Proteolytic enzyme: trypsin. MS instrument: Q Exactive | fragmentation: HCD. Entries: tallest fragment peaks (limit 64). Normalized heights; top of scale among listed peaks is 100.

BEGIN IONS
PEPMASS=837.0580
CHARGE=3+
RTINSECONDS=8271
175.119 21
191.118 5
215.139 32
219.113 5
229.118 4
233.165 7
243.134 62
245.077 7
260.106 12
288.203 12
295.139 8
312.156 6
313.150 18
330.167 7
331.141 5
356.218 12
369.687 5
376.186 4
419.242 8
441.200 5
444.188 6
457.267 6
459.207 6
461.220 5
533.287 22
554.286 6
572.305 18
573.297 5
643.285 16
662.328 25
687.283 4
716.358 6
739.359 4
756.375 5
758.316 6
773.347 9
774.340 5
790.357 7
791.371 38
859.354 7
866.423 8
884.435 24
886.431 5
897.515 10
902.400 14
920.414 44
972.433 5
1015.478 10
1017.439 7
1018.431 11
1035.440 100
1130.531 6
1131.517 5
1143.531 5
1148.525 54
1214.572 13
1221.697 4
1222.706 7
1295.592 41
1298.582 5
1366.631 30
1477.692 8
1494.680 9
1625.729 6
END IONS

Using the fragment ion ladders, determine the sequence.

Converting the precursor at m/z 837.0580 (3+) to neutral mass gives 2508.152 Da.

y-ion ladder, read starting at the C-terminus, from H2O plus a proton (19.018):
y1 175.119: +156.101 = R
y2 288.203: +113.084 = L/I
y3 419.242: +131.039 = M
y4 533.287: +114.045 = N
y5 662.328: +129.041 = E
y6 791.371: +129.043 = E
y7 920.414: +129.043 = E
y8 1035.440: +115.026 = D
y9 1148.525: +113.085 = L/I
y10 1295.592: +147.067 = F
y11 1366.631: +71.039 = A
y12 1494.680: +128.049 = Q
y13 1625.729: +131.049 = M
End of the y ladder to MH+: 883.43 = a gap (residues unknown)

b ions read from the N-terminal end; the starting point is a proton (1.007):
b2 243.134: +242.127 = a mass that would fit E + L/I, or K + N
b3 356.218: +113.084 = L/I
b4 457.267: +101.049 = T
b? 756.375: +299.108 = a gap (residues unknown)
b? 884.435: +128.060 = Q
b? 1015.478: +131.043 = M
b? 1143.531: +128.053 = Q
b? 1214.572: +71.041 = A

Reading, N- to C-terminus: <242.127>LT<299.108>QMQAFLDEEENMLR (unresolved stretches are given as masses). Mass does not tell L from I, so L stands for either.

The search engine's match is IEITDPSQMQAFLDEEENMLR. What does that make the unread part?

- IE: calculated 242.127, observed 242.127
- DPS: calculated 299.112, observed 299.108
The peptide's calculated mass is 2508.151 Da.

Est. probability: 0.99
Interpreted peaks: 175.119 (y1), 191.118 (int. AF-CO), 215.139 (a2), 219.113 (int. AF), 229.118 (int. LD), 243.134 (b2), 245.077 (int. DE), 260.106 (int. QM), 288.203 (y2), 295.139 (int. PSQ-H2O), 312.156 (int. ITD-H2O), 313.150 (int. PSQ), 330.167 (int. ITD), 331.141 (int. MQA), 356.218 (b3), 376.186 (int. FLD), 419.242 (y3), 444.188 (int. PSQM), 457.267 (b4), 459.207 (int. EITD), 533.287 (y4), 554.286 (b5-H2O), 643.285 (int. PSQMQA), 662.328 (y5), 756.375 (b7), 774.340 (y6-NH3), 791.371 (y6), 866.423 (b8-H2O), 884.435 (b8), 902.400 (y7-H2O), 920.414 (y7), 1015.478 (b9), 1017.439 (y8-H2O), 1035.440 (y8), 1143.531 (b10), 1148.525 (y9), 1214.572 (b11), 1295.592 (y10), 1366.631 (y11), 1494.680 (y12), 1625.729 (y13)